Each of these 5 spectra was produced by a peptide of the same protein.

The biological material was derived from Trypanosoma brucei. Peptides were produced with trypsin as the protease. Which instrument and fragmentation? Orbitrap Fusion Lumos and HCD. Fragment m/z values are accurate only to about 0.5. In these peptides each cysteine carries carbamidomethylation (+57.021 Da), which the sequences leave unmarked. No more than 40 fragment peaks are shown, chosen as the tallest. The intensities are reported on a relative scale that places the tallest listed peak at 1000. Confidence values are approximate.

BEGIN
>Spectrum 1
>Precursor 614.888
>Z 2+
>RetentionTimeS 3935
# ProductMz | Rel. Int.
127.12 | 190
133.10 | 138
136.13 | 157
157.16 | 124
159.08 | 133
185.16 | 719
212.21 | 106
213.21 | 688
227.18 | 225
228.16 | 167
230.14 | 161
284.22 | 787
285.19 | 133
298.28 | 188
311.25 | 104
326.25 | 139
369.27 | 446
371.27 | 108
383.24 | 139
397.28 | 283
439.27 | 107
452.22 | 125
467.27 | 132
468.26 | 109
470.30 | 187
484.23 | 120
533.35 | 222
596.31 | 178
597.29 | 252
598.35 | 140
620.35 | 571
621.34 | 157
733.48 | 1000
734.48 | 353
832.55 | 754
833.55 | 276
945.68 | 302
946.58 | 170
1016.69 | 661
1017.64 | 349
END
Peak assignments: y5 (533.35), y6 (620.35), y7 (733.48), y8 (832.55), y9 (945.68), y10 (1016.69), b2 (213.21), b3 (284.22), b4 (397.28), y1-H2O (157.16), a2 (185.16), y6 isotope (621.34), y7 isotope (734.48), y8 isotope (833.55), y9 isotope (946.58), y10 isotope (1017.64)
Call: VLALVLSSLTGR
How sure: very high

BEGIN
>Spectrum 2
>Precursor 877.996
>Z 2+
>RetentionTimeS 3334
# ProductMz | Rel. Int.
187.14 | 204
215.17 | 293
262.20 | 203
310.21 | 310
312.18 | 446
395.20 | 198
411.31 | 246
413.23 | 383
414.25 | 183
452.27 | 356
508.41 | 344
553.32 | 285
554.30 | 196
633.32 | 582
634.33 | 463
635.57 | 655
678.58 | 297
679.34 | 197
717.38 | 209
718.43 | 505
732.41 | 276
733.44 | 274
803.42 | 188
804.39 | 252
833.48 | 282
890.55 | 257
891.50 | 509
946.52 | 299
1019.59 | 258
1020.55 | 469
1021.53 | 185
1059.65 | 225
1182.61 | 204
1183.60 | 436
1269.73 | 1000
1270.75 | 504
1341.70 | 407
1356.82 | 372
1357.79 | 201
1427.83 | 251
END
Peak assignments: y6 (718.43), y7 (833.48), y8 (946.52), y9 (1059.65), y11 (1269.73), y11^2+ (635.57), y12 (1356.82), y13 (1427.83), b2 (215.17), b3-H2O (310.21), b7-H2O (678.58), b10-H2O (1019.59), a2 (187.14), y11 isotope (1270.75), y12 isotope (1357.79)
Call: LTLASPLLLDHGSVYR
How sure: very high

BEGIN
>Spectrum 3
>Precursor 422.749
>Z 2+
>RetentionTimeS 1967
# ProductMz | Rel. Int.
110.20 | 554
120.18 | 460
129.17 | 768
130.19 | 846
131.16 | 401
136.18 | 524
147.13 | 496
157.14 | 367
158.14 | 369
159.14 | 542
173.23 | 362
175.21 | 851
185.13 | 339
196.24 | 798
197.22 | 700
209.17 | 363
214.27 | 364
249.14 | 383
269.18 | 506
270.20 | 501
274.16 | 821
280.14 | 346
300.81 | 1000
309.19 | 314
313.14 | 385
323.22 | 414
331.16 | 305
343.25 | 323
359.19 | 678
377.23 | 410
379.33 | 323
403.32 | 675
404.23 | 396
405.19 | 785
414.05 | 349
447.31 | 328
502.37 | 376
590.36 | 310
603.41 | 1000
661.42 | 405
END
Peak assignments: y1 (175.21), y2 (274.16), y3 (403.32), y4 (502.37), y5 (603.41), b3 (343.25), y1-H2O (157.14), a2 (214.27), p-H2O^2+ (414.05)
Call: QLTVEVR
How sure: very high

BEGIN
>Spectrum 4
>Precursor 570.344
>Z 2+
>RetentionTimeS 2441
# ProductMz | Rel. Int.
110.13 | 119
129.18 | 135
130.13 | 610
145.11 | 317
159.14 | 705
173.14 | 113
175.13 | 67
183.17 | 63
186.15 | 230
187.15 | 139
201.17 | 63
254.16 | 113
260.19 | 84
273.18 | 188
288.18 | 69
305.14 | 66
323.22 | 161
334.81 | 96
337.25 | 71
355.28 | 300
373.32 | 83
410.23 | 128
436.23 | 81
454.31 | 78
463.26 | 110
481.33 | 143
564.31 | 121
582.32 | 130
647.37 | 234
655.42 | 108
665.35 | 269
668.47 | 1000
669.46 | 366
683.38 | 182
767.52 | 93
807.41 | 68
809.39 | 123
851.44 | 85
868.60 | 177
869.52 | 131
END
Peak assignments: y1 (175.13), y6 (668.47), y6^2+ (334.81), y7 (767.52), y8 (868.60), b2 (173.14), b4 (373.32), b3-H2O (254.16), b4-H2O (355.28), a2 (145.11), y6 isotope (669.46)
Call: ATVTVPVTPVR
How sure: very high

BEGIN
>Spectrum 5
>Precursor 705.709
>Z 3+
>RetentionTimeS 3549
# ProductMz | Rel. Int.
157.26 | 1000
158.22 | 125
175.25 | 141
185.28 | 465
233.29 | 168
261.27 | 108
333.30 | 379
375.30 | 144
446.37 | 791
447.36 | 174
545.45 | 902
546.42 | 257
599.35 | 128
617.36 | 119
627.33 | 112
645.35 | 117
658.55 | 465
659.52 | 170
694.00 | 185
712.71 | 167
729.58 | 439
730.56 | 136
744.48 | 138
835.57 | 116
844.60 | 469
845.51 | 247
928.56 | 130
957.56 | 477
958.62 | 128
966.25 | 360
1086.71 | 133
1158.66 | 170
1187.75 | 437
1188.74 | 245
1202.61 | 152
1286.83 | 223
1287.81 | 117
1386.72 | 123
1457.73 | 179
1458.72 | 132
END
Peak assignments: y1 (175.25), y3 (333.30), y4 (446.37), y5 (545.45), y6 (658.55), y7 (729.58), y8 (844.60), y10 (1086.71), y11 (1187.75), y12 (1286.83), y13^2+ (712.71), y17^2+ (966.25), b2 (185.28), b8 (928.56), b10 (1158.66), b12 (1386.72), b12^2+ (694.00), b13 (1457.73), b11-H2O^2+ (627.33), a2 (157.26), b15^2+ or y15-H2O^2+ (835.57), y4 isotope (447.36), y5 isotope (546.42), y6 isotope (659.52), y7 isotope (730.56), y8 isotope (845.51), y11 isotope (1188.74), y12 isotope (1287.81), b13 isotope (1458.72)
Call: AIENYTHVTELDALVLSAR
How sure: very high

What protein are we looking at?
REH2 DRSM domain-containing protein (Tb03.26J7.370, Q580M1).